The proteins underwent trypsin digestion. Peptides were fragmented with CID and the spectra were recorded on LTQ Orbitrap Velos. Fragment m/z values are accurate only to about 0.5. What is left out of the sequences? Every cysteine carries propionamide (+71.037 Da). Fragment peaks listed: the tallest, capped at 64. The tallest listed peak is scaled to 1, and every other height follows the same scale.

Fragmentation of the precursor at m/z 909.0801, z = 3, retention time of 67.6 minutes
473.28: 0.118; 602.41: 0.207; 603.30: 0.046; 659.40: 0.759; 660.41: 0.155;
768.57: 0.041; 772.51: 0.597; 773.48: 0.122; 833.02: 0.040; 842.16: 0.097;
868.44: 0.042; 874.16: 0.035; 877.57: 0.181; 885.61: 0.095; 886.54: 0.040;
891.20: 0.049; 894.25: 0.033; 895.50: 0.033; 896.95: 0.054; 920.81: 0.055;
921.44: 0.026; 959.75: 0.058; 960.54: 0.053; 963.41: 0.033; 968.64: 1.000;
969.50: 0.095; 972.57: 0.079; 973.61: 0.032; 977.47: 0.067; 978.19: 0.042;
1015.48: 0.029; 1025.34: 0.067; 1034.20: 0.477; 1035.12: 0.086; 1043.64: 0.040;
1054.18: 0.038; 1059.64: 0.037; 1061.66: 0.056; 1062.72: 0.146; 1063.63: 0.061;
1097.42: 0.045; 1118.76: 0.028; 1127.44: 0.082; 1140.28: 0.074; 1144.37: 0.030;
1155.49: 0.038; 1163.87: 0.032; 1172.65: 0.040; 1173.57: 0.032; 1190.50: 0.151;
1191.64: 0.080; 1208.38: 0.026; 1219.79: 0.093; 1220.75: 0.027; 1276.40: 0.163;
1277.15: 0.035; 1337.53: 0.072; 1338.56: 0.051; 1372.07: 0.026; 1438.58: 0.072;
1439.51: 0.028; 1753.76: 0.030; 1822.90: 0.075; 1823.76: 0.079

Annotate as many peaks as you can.
mz,ion
473.28,y4
602.41,y5 +E
659.40,y6 +G
772.51,y7 +I
885.61,y8 +I
972.57,y9 +S
1043.64,y10 +A
1208.38,y22^2
1190.50,b10
1337.53,b11 +F
1438.58,b12 +T
842.16,b14^2 +DE
1753.76,b15 +A
877.57,b15^2
920.81,b16^2 +S
977.47,b17^2 +I
1034.20,b18^2 +I
1127.44,b20^2 +GE
1155.49,b21^2 +G
1219.79,b22^2 +Q
1276.40,b23^2 +L
968.64,b17-18^2
1062.72,y19^2 or b19^2
603.30,y5 M+1
660.41,y6 M+1
773.48,y7 M+1
886.54,y8 M+1
973.61,y9 M+1
1191.64,b10 M+1
1338.56,b11 M+1
1439.51,b12 M+1

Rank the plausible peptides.
YFAGYNDETEFTDEASIIGEGQLR (very high, 99%)

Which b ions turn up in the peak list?
b10, b11, b12, b14, b15, b16, b17, b18, b20, b21, b22 and b23.